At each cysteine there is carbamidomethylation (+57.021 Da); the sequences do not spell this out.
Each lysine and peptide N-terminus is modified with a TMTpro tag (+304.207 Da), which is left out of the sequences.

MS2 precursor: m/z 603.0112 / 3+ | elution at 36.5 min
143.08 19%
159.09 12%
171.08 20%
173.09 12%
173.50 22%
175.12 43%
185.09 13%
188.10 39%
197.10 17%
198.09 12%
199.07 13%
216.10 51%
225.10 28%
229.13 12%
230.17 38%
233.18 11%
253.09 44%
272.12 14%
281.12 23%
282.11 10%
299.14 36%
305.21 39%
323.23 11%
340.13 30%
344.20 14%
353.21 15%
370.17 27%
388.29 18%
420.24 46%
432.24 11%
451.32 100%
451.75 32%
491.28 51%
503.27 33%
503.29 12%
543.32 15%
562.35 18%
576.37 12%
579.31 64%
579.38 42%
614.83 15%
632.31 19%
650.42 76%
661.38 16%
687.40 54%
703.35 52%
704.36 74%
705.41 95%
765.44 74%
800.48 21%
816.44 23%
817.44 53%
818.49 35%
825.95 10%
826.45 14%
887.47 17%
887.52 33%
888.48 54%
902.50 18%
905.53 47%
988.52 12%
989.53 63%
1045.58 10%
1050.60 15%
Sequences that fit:
1. DALTLSHDAQK [near certain]
PTMs: only the fixed ones; Elemental formula: C66[13C]14H133N17[15N]4O25; Theoretical neutral mass: 1806.0133 Da; Share of listed intensity explained: 53%; Bonds covered: 9 of 10; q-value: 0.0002; Source protein: Transmembrane protein 177 (Tmem177, Q4KM93); Protein's organism: Rattus norvegicus; Order not shown by the fragments: L3-T4
Fragment matches:
451.32,y(1)
705.41,b(4)
650.42,y(3)
765.44,y(4)
579.31,b(8)²⁺
989.53,y(6)
687.40,b(4)-H2O
491.28,b(2)
905.53,b(6)
420.24,b(1)
253.09,HD internal
579.38,y(2)
305.21,intact tag
818.49,b(5)
887.52,b(6)-H2O
451.75,y(5)²⁺
340.13,SHD internal
225.10,SH internal
800.48,b(5)-H2O
562.35,y(2)-NH3
902.50,y(5)
197.10,SH-CO internal
614.83,b(9)²⁺
576.37,a(3)

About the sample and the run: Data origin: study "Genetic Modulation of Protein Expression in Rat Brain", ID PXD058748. Sample species: Rattus norvegicus. Proteins were proteolysed with trypsin. Instrument = Orbitrap Fusion; fragmentation = HCD.